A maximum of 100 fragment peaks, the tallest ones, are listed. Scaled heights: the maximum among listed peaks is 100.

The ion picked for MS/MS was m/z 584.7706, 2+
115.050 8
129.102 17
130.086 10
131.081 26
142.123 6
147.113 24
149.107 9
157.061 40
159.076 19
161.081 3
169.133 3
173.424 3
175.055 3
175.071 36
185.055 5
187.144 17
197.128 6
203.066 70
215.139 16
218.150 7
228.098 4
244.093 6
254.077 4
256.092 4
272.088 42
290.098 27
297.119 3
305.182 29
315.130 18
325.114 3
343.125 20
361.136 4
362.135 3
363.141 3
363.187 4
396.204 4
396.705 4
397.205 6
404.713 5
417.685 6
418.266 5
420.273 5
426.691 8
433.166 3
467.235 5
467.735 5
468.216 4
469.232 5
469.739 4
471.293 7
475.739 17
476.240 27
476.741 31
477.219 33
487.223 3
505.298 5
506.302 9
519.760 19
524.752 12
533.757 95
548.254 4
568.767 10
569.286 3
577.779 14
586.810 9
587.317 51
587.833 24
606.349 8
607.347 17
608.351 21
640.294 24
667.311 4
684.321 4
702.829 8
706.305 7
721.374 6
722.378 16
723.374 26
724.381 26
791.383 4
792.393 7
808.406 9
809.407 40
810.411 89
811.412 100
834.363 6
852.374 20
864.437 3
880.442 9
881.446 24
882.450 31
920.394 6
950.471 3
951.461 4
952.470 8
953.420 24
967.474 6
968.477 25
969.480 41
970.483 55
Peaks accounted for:
mz,ion
203.066,b2
272.088,b3-H2O
175.071,a2
305.182,y3
290.098,b3
147.113,y1
343.125,b4-H2O
129.102,y1-H2O
130.086,y1-NH3
808.406,y8
606.349,y6
218.150,y2
721.374,y7
418.266,y4
505.298,y5
185.055,b2-H2O
361.136,b4
791.383,y8-NH3
Interpretation: SDSASDTSISAK
Chance of being right: 0.99
Lower-ranked matches: none
PTMs: none; Chemical formula: C45H77N13O23; Calculated monoisotopic mass: 1167.5255 Da; Matched intensity: 20%; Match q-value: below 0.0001; Protein: Cell wall-binding repeat protein (CLOSTASPAR_06705, C0DBP8); Organism: [Clostridium] asparagiforme

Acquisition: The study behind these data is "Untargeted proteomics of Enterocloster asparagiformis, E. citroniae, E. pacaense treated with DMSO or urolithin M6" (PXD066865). Experimental condition: material: cell lysate; treatment: vehicle (DMSO); time: 4 h. Protease: trypsin. MS used: Orbitrap Fusion.